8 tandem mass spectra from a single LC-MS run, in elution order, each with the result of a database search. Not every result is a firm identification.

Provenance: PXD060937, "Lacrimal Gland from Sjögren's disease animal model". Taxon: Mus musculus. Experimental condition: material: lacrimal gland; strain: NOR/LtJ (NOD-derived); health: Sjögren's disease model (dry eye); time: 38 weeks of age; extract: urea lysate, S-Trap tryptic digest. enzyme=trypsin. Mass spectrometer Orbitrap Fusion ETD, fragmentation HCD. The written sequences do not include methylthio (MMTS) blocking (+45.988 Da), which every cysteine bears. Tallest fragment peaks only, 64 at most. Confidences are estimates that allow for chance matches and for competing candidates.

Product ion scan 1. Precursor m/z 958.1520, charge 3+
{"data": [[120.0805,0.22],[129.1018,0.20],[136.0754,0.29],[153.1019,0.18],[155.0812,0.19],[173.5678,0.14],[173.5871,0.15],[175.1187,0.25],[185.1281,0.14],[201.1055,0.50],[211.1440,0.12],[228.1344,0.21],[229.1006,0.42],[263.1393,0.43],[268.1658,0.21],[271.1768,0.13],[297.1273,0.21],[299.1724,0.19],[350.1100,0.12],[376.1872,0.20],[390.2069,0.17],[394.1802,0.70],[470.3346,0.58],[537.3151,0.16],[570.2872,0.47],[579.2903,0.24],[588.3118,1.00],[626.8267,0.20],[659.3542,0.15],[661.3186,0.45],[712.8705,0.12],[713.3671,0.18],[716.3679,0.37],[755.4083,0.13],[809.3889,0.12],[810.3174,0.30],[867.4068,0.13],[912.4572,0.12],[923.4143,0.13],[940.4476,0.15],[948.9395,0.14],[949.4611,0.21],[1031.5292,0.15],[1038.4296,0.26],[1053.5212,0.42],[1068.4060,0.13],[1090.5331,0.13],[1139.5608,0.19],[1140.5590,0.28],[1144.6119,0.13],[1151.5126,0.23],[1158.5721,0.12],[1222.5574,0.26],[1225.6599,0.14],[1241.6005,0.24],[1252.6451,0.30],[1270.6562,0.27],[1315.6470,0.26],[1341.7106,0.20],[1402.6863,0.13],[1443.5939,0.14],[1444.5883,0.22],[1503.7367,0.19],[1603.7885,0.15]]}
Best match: [Gln->pyro-Glu]-QVASHVGLHSASIPGILALDLCPSDTNK - fairly confident
Fragment assignments: {"570.2872": "b12-H2O++", "661.3186": "y6", "1053.5212": "b11-NH3", "1252.6451": "y24++", "810.3174": "y7", "1140.5590": "b12-NH3", "1270.6562": "b13", "1038.4296": "y9", "1222.5574": "y11", "579.2903": "b12++", "1151.5126": "y10", "268.1658": "internal IPG", "129.1018": "y1-H2O", "626.8267": "b13-H2O++", "1139.5608": "b12-H2O", "713.3671": "b15++ isotope", "923.4143": "y8", "712.8705": "b15++"}

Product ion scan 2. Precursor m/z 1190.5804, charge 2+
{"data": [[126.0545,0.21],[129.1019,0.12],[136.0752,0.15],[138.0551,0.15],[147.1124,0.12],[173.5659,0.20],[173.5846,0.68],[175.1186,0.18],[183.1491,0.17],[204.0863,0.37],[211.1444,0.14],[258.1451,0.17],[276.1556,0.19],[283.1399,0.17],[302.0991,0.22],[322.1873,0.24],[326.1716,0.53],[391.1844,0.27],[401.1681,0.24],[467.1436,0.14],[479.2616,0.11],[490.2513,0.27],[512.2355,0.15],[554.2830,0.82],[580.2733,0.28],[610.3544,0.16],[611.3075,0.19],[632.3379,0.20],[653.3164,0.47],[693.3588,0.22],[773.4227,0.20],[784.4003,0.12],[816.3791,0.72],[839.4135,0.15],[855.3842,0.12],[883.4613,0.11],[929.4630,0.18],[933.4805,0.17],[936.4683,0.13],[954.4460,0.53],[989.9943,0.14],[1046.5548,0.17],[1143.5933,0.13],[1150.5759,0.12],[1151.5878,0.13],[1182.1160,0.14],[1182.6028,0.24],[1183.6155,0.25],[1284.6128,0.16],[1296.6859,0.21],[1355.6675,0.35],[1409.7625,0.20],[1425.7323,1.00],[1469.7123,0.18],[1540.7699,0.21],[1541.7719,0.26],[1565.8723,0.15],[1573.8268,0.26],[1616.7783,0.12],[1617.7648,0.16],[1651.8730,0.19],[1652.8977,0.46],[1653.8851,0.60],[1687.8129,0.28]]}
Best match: AELEHIAFNPSLVYLMDDFR - fairly confident
Fragment assignments: {"1355.6675": "y11", "1687.8129": "y14", "580.2733": "b5", "322.1873": "y2", "693.3588": "b6", "175.1186": "y1", "1469.7123": "y12", "136.0752": "imm(Y)", "1616.7783": "y13", "784.4003": "b14-NH3++"}

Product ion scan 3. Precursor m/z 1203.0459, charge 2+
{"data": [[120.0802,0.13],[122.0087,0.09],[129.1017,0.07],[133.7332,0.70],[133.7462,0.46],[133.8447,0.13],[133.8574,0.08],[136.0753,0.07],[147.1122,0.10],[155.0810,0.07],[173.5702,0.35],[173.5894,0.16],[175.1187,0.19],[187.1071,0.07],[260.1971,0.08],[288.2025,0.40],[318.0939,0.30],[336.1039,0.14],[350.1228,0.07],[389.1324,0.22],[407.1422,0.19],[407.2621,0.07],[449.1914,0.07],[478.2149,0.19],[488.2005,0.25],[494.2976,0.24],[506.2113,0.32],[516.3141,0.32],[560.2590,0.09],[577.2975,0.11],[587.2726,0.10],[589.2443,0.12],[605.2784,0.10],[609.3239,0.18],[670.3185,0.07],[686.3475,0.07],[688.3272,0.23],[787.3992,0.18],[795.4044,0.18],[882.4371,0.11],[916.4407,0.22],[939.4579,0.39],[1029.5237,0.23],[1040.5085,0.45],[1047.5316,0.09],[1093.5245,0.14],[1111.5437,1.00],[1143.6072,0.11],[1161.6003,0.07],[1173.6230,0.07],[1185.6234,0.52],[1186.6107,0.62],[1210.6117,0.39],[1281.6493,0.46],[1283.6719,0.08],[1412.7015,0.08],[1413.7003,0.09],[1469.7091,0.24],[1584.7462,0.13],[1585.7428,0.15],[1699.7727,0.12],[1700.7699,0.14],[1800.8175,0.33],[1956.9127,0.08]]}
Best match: VSCLGVTDDGMAVATGSWDSFLK - confident
Fragment assignments: {"1111.5437": "y10", "1281.6493": "y12", "1040.5085": "y9", "1210.6117": "y11", "939.4579": "y8", "1800.8175": "y17", "506.2113": "b5", "318.0939": "b3-H2O", "488.2005": "b5-H2O", "494.2976": "y4", "1469.7091": "y14", "389.1324": "internal TDDG", "407.1422": "internal SCLG", "478.2149": "a5", "795.4044": "y6", "609.3239": "y5", "1585.7428": "y15 isotope", "1700.7699": "y16 isotope", "336.1039": "b3", "1093.5245": "y10-H2O", "120.0802": "imm(F)", "1584.7462": "y15", "1699.7727": "y16", "882.4371": "y7", "587.2726": "b6-H2O", "605.2784": "b6", "147.1122": "y1", "1413.7003": "y13 isotope", "1956.9127": "y19", "1412.7015": "y13", "260.1971": "y2", "449.1914": "b4", "129.1017": "y1-H2O", "407.2621": "y3", "187.1071": "b2", "350.1228": "internal SCL"}

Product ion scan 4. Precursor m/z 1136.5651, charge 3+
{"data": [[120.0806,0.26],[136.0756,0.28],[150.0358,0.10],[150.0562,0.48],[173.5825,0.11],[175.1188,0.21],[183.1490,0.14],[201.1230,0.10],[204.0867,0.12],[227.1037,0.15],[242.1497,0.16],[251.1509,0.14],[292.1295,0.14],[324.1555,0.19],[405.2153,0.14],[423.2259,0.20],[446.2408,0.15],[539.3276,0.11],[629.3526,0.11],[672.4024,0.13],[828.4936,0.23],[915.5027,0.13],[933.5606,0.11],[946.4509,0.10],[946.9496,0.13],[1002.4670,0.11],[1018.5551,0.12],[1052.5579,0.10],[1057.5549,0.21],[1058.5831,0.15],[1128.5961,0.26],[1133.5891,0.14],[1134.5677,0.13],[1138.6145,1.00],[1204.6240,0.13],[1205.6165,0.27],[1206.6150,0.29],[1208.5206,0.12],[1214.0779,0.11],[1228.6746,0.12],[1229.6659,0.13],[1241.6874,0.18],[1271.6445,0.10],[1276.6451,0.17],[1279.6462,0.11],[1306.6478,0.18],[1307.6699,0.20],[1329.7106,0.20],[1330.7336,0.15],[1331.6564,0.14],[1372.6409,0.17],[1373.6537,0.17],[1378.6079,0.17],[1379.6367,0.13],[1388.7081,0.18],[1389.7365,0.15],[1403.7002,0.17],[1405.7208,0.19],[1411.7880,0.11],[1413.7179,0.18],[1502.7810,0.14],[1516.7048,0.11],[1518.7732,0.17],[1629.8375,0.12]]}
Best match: LYQVEYAMEAIGHAGTCLGILANDGVLLAAER - fairly confident
Fragment assignments: {"136.0756": "imm(Y)", "1205.6165": "y24++", "1128.5961": "y11", "828.4936": "y8", "1057.5549": "y10", "175.1188": "y1", "1241.6874": "y12", "1306.6478": "y26++", "242.1497": "internal AIG", "446.2408": "y4", "405.2153": "b3", "672.4024": "y6", "1411.7880": "y14"}

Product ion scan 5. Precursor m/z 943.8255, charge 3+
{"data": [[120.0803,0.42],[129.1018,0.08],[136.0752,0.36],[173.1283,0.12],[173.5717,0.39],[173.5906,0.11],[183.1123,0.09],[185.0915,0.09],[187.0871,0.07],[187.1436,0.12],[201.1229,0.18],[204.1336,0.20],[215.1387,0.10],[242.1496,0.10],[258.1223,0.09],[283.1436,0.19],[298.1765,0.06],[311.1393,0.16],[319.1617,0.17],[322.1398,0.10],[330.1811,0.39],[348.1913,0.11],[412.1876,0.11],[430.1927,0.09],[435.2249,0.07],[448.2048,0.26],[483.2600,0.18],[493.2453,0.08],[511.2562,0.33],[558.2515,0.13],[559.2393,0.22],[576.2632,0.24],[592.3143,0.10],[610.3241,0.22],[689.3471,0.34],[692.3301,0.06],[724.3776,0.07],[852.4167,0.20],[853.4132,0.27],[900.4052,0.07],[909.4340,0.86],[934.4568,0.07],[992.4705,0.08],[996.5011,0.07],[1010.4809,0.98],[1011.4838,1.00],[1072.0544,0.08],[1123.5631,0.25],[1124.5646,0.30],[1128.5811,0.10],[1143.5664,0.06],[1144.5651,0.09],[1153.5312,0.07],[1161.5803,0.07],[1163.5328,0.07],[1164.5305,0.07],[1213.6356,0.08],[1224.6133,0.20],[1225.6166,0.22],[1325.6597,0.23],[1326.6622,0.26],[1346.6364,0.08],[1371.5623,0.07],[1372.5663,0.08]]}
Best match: AWFGLLEEAYNLVQHQVSEGLNALK - tentative
Fragment assignments: {"120.0803": "imm(F)", "136.0752": "imm(Y)", "258.1223": "b2", "129.1018": "y1-H2O"}
Probable co-eluting peptide: VTFYVNENGQCSLTTITGYLQEDGK/3 at m/z 942.77, with b2 201.1229, y2 204.1336, y3 319.1617, b3 348.1913, y4 448.2048, b4 511.2562, y5 576.2632, b5 610.3241, y6 689.3471, b7 853.4132, y8 909.4340, y9 1010.4809, y10 1123.5631, y11 1224.6133, y12 1325.6597

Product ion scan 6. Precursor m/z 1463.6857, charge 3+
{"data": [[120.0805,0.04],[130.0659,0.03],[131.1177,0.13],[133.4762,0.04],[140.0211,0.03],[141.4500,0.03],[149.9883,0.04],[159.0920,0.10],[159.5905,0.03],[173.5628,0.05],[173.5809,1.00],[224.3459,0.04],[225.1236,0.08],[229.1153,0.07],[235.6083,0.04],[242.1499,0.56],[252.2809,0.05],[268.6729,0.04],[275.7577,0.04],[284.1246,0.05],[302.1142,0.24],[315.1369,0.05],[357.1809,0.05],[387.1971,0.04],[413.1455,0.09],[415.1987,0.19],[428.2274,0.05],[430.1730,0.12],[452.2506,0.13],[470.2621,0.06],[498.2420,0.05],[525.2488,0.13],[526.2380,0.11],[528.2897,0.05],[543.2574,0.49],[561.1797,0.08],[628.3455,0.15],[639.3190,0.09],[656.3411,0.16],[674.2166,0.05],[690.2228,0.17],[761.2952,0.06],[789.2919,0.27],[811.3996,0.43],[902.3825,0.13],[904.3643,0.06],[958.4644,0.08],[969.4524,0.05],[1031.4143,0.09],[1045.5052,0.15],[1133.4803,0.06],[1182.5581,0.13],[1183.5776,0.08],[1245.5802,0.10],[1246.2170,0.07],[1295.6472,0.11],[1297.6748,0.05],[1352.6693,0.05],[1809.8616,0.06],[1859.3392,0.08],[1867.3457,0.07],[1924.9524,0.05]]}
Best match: LQWDIPGECQEVIETSLSSASFLANDVDLHSFPFDTFGK - fairly confident
Fragment assignments: {"242.1499": "b2", "543.2574": "b4", "811.3996": "y7", "302.1142": "internal WD", "415.1987": "internal WDI", "690.2228": "internal PGECQE", "656.3411": "b5", "628.3455": "a5", "1045.5052": "y9", "525.2488": "b4-H2O", "452.2506": "y4", "1182.5581": "y10", "430.1730": "internal QWD", "526.2380": "b4-NH3", "1295.6472": "y11", "159.0920": "imm(W)", "639.3190": "b5-NH3", "561.1797": "internal PGECQ", "958.4644": "y8", "225.1236": "b2-NH3", "1867.3457": "y34++", "470.2621": "internal QEVI", "1809.8616": "y16", "428.2274": "b3", "284.1246": "internal PGE", "120.0805": "imm(F)"}

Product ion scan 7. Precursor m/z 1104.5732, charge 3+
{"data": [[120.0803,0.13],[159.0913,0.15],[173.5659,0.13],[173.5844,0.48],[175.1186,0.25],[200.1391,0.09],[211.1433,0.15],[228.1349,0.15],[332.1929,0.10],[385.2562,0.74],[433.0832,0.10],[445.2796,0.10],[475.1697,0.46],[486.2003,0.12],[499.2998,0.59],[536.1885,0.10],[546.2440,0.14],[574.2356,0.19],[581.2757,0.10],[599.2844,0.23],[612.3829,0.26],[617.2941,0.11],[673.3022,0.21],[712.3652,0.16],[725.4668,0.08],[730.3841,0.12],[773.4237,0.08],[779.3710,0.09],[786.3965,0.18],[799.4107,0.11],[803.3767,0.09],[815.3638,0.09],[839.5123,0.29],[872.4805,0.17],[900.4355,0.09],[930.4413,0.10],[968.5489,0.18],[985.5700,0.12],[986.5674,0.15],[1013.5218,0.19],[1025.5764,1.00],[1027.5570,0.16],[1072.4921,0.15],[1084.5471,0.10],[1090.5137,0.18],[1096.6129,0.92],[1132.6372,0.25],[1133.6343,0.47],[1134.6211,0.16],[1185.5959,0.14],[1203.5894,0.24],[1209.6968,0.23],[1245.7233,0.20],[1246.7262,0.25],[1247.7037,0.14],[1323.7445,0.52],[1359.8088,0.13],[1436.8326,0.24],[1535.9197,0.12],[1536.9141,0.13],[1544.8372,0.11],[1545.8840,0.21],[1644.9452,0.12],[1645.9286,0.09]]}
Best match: ITWSELSESGLPLCDVVINLAGENILNPLR - confident
Fragment assignments: {"1025.5764": "y9", "1096.6129": "y10", "385.2562": "y3", "499.2998": "y4", "1323.7445": "y12", "475.1697": "internal PLCD", "839.5123": "y7", "612.3829": "y5", "175.1186": "y1", "1436.8326": "y13", "1203.5894": "b11", "1209.6968": "y11", "599.2844": "b5-H2O", "673.3022": "internal PLCDVV", "574.2356": "internal PLCDV", "1090.5137": "b10", "968.5489": "y8", "712.3652": "b6-H2O", "1072.4921": "b10-H2O", "228.1349": "internal IN", "159.0913": "imm(W)", "211.1433": "internal LP", "730.3841": "b6", "617.2941": "b5", "200.1391": "internal IN-CO", "725.4668": "y6"}

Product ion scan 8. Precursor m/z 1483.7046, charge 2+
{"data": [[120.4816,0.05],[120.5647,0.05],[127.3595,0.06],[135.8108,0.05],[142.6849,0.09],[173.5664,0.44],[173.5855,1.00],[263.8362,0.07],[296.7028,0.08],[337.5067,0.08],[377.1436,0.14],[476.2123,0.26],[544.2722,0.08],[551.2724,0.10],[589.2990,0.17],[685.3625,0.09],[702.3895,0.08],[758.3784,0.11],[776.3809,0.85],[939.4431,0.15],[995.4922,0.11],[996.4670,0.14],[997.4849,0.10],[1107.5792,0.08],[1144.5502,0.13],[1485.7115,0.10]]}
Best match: DNFVIIYELLDELMDFGYPQTTDSK - fairly confident
Fragment assignments: {"776.3809": "y7", "476.2123": "b4", "589.2990": "b5", "939.4431": "y8", "996.4670": "y9", "377.1436": "b3", "758.3784": "y7-H2O", "551.2724": "y5", "685.3625": "b6-NH3", "1107.5792": "b9", "702.3895": "b6"}